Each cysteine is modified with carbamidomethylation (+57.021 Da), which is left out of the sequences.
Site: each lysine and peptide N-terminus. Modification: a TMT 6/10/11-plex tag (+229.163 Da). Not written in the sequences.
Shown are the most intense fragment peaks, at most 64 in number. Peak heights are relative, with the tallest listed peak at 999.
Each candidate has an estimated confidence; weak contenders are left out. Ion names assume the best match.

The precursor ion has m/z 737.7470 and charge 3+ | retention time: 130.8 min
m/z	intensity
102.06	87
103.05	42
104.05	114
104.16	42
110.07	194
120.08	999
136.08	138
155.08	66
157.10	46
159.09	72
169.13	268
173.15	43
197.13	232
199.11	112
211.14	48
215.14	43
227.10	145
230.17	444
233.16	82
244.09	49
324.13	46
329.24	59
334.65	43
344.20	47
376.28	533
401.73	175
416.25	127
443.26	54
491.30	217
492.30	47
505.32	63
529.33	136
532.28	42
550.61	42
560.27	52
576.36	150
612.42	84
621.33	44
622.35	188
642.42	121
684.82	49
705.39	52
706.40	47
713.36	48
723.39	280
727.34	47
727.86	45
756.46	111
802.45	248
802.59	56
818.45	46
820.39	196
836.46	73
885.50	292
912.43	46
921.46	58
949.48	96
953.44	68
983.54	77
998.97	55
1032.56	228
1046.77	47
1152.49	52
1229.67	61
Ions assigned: F immonium at 120.08, y1 at 376.28, cleaved tag at 230.17, b5 at 885.50, y4 at 723.39, internal PV-28 at 169.13, internal PV at 197.13, b6 at 1032.56, y2 at 491.30, y3 at 622.35, b2 at 529.33, b1 at 416.25, b3 at 642.42, M immonium at 104.05, b4 at 756.46, E immonium at 102.06, y6 at 983.54, y5 at 836.46, W immonium at 159.09, y4-18 at 705.39, internal NE at 244.09, internal FPV at 344.20, internal IT at 215.14
Proposed sequence: WLLNEFPVFITMDK
ID confidence: 99%
Theoretical neutral mass: 2210.2215 Da; Cleavages seen: 12 of 13; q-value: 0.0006; Observed mass: 2210.219 Da

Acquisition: In terms of species, the sample is from Canis lupus familiaris. Experimental condition: material: cerebrospinal fluid. Protein cleavage by trypsin. The data come from Q Exactive Plus.